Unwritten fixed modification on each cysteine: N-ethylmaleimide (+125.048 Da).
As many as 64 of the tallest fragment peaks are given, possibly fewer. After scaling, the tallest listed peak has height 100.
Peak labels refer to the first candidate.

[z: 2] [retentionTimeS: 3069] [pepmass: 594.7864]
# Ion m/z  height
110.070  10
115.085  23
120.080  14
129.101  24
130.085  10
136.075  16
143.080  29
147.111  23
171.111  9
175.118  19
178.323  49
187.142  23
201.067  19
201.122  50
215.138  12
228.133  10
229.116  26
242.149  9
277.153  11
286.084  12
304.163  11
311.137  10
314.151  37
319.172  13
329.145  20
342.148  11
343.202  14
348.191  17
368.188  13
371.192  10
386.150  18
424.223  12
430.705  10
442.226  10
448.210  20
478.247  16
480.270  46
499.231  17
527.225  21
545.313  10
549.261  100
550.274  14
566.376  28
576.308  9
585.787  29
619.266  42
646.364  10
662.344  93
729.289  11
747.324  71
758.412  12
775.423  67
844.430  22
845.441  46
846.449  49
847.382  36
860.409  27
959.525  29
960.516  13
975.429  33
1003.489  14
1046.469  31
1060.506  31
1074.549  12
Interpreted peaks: 175.118 y1 +R; 319.172 y3 +GS; 448.210 y4 +E; 549.261 y5 +T; 662.344 y6 +I; 775.423 y7 +L; 1003.489 y8 +C; 1060.506 y9 +G; 527.225 b5; 499.231 a5
Call: GAGCLITEGSR
Probability: 0.99
Could also be: -
Modifications: only the fixed ones; Monoisotopic mass: 1187.5605 Da; Intensity explained: 25%; Bonds covered: 8 of 10; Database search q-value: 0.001; Peptide ends: one end was not made by the enzyme; Order taken from the database: G1-A2, G9-S10

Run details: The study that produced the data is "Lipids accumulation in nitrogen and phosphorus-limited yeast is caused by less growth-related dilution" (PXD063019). Species listed for the study: Yarrowia lipolytica and Rhodotorula toruloides. Experimental condition: strain: IFO0880; material: cells; method: label-free data-dependent acquisition, Orbitrap Fusion Lumos. Digestion enzyme: trypsin. Fragmentation by HCD.